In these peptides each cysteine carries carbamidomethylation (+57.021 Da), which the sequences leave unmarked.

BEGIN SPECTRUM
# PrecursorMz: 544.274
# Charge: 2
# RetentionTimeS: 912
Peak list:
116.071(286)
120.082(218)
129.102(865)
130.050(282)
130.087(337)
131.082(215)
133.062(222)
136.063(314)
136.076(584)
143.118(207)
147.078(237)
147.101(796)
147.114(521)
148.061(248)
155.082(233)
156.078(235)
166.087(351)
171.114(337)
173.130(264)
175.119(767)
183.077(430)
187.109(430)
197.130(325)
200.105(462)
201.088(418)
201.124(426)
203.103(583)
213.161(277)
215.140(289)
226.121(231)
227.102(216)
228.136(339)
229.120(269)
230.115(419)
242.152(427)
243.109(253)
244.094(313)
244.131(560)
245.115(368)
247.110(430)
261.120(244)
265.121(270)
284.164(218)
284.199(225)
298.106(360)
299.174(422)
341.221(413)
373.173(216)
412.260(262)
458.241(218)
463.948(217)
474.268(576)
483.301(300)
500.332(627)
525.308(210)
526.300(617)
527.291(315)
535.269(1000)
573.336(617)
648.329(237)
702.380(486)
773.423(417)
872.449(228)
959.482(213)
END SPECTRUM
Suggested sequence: QGEAEVAIDR
Confidence: 99%
PTMs: none | Chemical formula: C44H74N14O18 | Calculated monoisotopic mass: 1086.5306 Da | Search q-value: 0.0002 | Measured neutral mass: 1086.533 Da | Stretches of unproven order: G2-E3, A7-D9
Peaks accounted for: {"y1": 175.119, "b3-NH3": 298.106, "y4": 474.268, "p-H2O^2": 535.269, "y5": 573.336, "y6": 702.380, "y7": 773.423, "y9": 959.482}

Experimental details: Enzyme: trypsin. Spectra were recorded on Orbitrap Exploris 240 using HCD fragmentation.